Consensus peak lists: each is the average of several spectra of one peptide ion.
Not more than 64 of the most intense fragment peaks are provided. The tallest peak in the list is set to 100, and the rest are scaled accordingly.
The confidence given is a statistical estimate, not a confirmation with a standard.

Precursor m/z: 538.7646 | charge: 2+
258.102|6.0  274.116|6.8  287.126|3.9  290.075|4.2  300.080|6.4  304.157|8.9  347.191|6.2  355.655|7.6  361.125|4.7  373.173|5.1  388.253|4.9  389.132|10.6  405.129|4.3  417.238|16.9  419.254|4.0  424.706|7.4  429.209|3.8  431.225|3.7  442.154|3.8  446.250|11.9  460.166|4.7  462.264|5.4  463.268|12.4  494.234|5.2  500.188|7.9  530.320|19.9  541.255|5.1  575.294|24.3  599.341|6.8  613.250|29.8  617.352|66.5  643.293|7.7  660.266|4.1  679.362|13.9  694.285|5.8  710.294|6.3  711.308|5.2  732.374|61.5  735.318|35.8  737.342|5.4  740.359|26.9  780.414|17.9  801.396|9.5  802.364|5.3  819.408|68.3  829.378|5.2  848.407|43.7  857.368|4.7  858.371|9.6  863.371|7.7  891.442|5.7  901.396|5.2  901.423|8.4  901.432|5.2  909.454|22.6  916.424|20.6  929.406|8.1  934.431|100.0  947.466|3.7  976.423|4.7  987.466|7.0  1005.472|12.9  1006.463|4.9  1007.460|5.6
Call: AADSDSLIER [0.99]
PTMs: none | Chemical formula: C43H73N13O19 | Order not shown by the fragments: E9-R10
Marked peaks:
  934.431 y8+
  819.408 y7+
  617.352 y5+
  732.374 y6+
  916.424 y8-H2O+
  530.320 y4+
  417.238 y3+
  1005.472 y9+
  801.396 y7-H2O+
  304.157 y2+
  987.466 y9-H2O+
  599.341 y5-H2O+
  258.102 b3+
  1007.460 y9+ M+2
  494.234 y9-H2O++
  1006.463 y9+ M+1
  660.266 b7+
  287.126 y2-NH3+
  442.154 b5-H2O+

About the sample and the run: The sample originates from Zea mays. MS2 fragmentation method: CID.